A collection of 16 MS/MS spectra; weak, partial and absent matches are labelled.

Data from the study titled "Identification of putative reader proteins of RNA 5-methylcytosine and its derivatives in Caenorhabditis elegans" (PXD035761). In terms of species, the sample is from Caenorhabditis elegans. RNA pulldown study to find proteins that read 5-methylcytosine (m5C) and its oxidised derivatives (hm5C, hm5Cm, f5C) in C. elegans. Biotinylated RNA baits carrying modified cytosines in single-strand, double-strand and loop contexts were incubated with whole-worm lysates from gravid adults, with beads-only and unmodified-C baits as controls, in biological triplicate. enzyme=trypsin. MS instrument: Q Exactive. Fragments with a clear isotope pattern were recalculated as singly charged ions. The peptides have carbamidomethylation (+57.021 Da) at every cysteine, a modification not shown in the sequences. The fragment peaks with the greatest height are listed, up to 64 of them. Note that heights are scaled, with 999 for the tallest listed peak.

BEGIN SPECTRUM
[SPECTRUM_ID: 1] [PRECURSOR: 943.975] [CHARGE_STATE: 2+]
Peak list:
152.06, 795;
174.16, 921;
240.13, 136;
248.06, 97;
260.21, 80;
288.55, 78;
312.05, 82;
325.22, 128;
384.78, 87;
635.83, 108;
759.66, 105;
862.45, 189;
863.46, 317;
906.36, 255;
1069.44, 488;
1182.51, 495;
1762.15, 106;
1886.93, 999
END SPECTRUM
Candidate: (pyro)-QKLGPVVIYGQDAECAR (90%)
Annotation:
  240.13 b2
  325.22 a3
  906.36 y8
  1069.44 y9
  1182.51 y10
  1886.93 parent

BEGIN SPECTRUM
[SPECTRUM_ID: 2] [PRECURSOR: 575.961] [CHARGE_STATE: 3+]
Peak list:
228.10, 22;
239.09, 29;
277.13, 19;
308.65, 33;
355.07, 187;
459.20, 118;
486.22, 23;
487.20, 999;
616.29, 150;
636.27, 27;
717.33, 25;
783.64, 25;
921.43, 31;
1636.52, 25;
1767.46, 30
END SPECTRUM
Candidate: ASSLLYGLGFTPDEQK (60%)
Annotation:
  228.10 b3-H2O
  308.65 y5^2
  616.29 y5
  717.33 y6
  921.43 y8

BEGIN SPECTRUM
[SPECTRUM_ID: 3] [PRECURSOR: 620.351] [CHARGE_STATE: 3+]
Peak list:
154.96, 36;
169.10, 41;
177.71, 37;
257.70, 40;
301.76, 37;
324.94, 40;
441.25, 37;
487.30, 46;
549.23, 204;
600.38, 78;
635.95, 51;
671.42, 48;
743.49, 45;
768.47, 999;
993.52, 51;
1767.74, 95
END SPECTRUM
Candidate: YAVSSAIAASGIPALLQAR (60%)
Annotation:
  169.10 internal PA
  487.30 y4
  600.38 y5
  671.42 y6
  768.47 y7

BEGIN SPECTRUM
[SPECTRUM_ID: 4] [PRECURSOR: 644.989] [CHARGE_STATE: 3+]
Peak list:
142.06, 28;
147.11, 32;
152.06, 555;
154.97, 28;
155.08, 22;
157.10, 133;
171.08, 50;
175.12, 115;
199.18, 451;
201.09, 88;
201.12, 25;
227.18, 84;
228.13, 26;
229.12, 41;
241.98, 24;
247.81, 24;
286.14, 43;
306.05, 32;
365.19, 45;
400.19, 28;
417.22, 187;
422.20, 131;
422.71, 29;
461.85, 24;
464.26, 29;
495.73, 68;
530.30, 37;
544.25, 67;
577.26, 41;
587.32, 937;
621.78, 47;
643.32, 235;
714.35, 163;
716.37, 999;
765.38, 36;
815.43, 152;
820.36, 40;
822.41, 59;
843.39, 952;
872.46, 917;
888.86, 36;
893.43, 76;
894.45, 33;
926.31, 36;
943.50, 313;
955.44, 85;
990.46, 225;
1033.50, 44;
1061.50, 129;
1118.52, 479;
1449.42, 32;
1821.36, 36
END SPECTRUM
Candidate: SRNDAVAEFAGVEGINQR (99%)
Annotation:
  157.10 internal GV
  175.12 y1
  201.09 internal AE
  201.12 internal VE-CO
  228.13 internal IN
  229.12 internal VE
  400.19 y3-NH3
  417.22 y3
  422.20 b8^2
  495.73 b9^2
  530.30 y4
  544.25 b5
  587.32 y5
  643.32 b6
  714.35 b7
  716.37 y6
  815.43 y7
  843.39 b8
  872.46 y8
  943.50 y9
  990.46 b9
  1033.50 a10
  1061.50 b10
  1118.52 b11

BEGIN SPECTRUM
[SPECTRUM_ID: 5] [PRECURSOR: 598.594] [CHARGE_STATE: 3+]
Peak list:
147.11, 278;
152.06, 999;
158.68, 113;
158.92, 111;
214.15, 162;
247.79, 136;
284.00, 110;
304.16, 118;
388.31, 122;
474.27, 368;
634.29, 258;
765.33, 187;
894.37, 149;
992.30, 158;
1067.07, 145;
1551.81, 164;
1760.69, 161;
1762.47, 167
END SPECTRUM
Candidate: TYQLCYAEMCGIER (90%)
Annotation:
  304.16 y2
  474.27 y4
  634.29 y5
  765.33 y6
  894.37 y7

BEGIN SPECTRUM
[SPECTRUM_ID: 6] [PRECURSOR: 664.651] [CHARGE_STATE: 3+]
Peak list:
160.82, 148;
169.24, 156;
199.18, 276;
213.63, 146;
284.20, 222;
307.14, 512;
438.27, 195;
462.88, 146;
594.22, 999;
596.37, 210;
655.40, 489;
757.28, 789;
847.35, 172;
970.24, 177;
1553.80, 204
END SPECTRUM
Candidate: ILAQGIPGLDEQYGDDCK (60%)
Annotation:
  199.18 a2
  307.14 y2
  594.22 y5
  596.37 b6
  757.28 y6

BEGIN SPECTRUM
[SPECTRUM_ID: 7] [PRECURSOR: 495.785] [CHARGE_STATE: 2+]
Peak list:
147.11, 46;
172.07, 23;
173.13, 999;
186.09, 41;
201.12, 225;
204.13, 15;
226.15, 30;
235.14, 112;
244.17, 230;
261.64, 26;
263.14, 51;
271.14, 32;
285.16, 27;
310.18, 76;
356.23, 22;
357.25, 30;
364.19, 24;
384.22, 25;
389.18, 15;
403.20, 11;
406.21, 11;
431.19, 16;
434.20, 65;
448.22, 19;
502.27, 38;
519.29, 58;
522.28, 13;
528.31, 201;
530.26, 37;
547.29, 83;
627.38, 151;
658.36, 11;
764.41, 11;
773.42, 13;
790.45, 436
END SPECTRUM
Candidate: TVYVGNLPK (99%)
Annotation:
  147.11 y1
  172.07 internal GN
  173.13 a2
  201.12 b2
  226.15 y2-H2O
  235.14 internal VY-CO
  244.17 y2
  263.14 internal VY
  271.14 internal VGN
  285.16 internal GNL
  357.25 y3
  364.19 b3
  384.22 internal VGNL
  434.20 internal YVGN
  502.27 b5-H2O
  528.31 y5
  627.38 y6
  773.42 y7-NH3
  790.45 y7

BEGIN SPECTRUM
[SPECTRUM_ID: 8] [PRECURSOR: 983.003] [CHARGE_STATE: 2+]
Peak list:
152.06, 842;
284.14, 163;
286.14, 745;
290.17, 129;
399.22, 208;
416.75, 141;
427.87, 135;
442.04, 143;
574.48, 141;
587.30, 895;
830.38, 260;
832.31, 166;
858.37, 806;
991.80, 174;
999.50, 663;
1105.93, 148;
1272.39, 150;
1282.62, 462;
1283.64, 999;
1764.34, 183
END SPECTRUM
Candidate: DGLIVNAPWPTVDPVDEK (90%)
Annotation:
  286.14 b3
  399.22 b4
  587.30 y5
  999.50 y9
  1282.62 y11

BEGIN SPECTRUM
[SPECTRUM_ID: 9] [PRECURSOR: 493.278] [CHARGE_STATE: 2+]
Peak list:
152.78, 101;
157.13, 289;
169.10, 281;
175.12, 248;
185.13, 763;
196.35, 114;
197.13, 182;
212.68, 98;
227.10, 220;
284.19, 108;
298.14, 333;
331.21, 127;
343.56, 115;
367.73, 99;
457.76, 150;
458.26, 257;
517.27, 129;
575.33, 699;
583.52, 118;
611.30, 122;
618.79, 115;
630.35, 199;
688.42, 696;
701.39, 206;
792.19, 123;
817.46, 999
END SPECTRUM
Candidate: APEIMLGVR (99%)
Annotation:
  169.10 b2
  175.12 y1
  227.10 internal PE
  298.14 b3
  331.21 y3
  457.76 y8^2
  575.33 y5
  688.42 y6
  817.46 y7

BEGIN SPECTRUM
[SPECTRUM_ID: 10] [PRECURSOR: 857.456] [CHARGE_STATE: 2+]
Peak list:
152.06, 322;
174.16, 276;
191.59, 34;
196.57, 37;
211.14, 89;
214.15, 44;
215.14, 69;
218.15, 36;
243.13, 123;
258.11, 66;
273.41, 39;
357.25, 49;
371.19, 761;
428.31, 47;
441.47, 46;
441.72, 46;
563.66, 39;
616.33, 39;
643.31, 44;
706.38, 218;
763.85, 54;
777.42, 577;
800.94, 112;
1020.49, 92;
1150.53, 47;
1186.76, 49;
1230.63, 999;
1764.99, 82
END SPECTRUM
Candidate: IEQLPIYAEDNAPLK (90%)
Annotation:
  211.14 internal LP
  215.14 a2
  243.13 b2
  258.11 internal EQ
  357.25 y3
  371.19 b3
  1020.49 y9
  1230.63 y11

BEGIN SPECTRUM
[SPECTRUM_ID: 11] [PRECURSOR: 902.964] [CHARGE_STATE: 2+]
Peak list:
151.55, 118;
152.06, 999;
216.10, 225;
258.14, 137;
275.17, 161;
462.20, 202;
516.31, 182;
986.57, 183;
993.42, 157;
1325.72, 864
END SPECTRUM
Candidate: YTTNPNQSAQALLQQK (90%)
Annotation:
  216.10 internal TN
  258.14 y2-NH3
  275.17 y2
  462.20 b4-H2O
  516.31 y4
  986.57 y9
  1325.72 y12

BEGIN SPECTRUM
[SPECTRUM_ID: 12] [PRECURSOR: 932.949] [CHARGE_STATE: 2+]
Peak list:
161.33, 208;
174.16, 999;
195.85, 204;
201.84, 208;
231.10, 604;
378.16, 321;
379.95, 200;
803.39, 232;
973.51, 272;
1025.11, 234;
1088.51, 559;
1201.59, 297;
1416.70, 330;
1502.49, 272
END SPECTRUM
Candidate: TEFASQLDEAEVEQLR (90%)
Annotation:
  231.10 b2
  378.16 b3
  973.51 y8
  1088.51 y9
  1201.59 y10
  1416.70 y12

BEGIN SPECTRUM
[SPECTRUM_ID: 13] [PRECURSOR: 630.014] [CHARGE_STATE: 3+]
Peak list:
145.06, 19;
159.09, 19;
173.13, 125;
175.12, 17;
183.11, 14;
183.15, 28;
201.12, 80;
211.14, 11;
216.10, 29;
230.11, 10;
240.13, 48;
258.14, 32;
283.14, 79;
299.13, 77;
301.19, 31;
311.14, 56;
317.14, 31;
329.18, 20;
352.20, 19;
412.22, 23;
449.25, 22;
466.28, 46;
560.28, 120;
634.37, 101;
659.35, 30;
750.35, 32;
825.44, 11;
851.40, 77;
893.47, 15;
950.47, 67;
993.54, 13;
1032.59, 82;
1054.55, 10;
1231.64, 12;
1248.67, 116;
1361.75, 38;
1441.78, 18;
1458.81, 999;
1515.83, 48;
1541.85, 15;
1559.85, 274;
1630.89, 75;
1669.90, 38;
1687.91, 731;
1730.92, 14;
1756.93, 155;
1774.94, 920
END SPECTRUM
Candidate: ISGATPISEIREPAPPPR (99%)
Annotation:
  145.06 internal SG
  173.13 a2
  175.12 y1
  183.11 b2-H2O
  183.15 internal PI-CO
  201.12 b2
  211.14 internal PI
  216.10 internal SGA
  230.11 internal GAT
  240.13 b3-H2O
  258.14 b3
  301.19 a4
  317.14 internal SGAT
  329.18 b4
  352.20 y3-NH3
  412.22 b5-H2O
  449.25 y4-NH3
  466.28 y4
  634.37 y6
  1032.59 y9
  1231.64 y11-NH3
  1248.67 y11
  1361.75 y12
  1441.78 y13-NH3
  1458.81 y13
  1541.85 y14-H2O
  1559.85 y14
  1630.89 y15
  1669.90 y16-H2O
  1687.91 y16
  1756.93 y17-H2O
  1774.94 y17

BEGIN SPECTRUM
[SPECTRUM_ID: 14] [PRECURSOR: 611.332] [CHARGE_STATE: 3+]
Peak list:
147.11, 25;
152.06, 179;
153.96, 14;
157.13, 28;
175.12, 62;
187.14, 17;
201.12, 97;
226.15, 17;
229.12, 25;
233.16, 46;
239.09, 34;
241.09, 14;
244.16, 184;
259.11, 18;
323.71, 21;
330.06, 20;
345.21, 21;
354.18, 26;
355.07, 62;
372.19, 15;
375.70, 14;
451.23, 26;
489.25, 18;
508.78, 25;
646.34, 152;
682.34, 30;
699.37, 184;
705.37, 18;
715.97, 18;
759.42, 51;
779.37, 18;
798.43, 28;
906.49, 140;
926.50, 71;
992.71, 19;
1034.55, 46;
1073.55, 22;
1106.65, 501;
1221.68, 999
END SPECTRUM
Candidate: KVIDNEVQFISDVTPK (99%)
Annotation:
  147.11 y1
  226.15 y2-H2O
  244.16 y2
  345.21 y3
  508.78 y9-H2O^2
  646.34 y6
  682.34 b6-NH3
  699.37 b6
  759.42 y7
  798.43 b7
  906.49 y8
  926.50 b8
  1034.55 y9
  1073.55 b9

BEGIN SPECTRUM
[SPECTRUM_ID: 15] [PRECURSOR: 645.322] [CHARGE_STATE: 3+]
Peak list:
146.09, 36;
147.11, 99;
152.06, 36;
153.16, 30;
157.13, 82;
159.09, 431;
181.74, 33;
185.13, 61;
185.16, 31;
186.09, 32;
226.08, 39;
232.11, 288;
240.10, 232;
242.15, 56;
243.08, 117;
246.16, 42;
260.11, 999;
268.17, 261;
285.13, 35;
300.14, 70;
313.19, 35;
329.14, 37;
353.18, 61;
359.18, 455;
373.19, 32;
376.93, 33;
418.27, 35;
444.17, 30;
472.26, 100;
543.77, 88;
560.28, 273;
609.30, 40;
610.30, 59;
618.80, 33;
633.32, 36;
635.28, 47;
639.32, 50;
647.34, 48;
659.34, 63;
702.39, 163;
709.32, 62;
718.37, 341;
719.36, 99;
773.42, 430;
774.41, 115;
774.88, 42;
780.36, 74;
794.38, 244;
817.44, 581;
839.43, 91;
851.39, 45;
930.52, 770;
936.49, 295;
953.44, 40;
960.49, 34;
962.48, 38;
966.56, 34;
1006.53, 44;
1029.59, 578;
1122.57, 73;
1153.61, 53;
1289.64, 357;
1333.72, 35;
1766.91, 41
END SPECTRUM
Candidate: QQLQEANWYANERVGK (90%)
Annotation:
  147.11 y1
  159.09 imm(W)
  240.10 b2-NH3
  353.18 b3-NH3
  610.30 y10-NH3^2
  702.39 y6
  773.42 y7
  794.38 b7-H2O
  839.43 y14^2
  936.49 y8
  1122.57 y9
  1289.64 y11-H2O

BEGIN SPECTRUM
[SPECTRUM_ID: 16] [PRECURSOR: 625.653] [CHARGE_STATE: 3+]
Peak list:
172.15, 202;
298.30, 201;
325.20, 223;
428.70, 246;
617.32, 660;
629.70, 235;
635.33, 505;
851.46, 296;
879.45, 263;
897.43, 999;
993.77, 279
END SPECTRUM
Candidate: RFPFSPFVTDAYTQAK (60%)
Annotation:
  617.32 b5-H2O
  635.33 b5
  879.45 b7
  897.43 y8